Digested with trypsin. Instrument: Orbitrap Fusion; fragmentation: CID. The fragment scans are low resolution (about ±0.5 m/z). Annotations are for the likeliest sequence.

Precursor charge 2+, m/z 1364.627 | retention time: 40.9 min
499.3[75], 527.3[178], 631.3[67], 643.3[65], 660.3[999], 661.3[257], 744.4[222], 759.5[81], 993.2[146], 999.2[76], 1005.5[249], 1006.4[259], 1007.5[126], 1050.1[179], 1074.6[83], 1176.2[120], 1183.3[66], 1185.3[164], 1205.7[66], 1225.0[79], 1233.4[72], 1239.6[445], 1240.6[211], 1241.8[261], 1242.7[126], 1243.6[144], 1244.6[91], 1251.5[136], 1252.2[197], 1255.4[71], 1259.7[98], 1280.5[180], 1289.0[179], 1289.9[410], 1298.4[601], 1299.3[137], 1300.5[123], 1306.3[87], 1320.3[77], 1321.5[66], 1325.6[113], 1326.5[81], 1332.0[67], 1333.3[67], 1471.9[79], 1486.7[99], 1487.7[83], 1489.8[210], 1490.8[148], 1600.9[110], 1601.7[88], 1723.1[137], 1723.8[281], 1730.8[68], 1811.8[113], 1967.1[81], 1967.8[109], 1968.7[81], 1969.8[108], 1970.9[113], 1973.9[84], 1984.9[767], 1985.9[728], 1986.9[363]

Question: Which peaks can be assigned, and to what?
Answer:
  660.3 y6
  759.5 y7
  1239.6 y12
  1600.9 y15
  1984.9 y19
  993.2 y19²⁺
  631.3 b5
  744.4 b6
  1243.6 b11
  1489.8 b13
  1811.8 b16
  1969.8 b18
  1241.8 b23²⁺
  1298.4 b24²⁺
  643.3 y6-NH3
  1321.5 y13-NH3
  1967.8 y19-NH3
  499.3 b4-NH3
  1471.9 b13-H2O
  661.3 y6+i
  1240.6 y12+i
  1244.6 b11+i
  1490.8 b13+i
  1601.7 y15+i
  1968.7 y19-NH3+i
  1970.9 b18+i
  1985.9 y19+i

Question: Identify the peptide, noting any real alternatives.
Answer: LLC(cam)EDLPGTEDFVGHQGTVPSDNID (0.99)

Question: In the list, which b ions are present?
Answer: b5, b6, b11, b13, b16, b18, b23 and b24.

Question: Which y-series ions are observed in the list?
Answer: y6, y7, y12, y15 and y19.

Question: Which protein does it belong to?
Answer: Beta-2 adrenergic receptor (ADRB2, A0A0D9SEC3, Chlorocebus sabaeus), residues 378 to 402.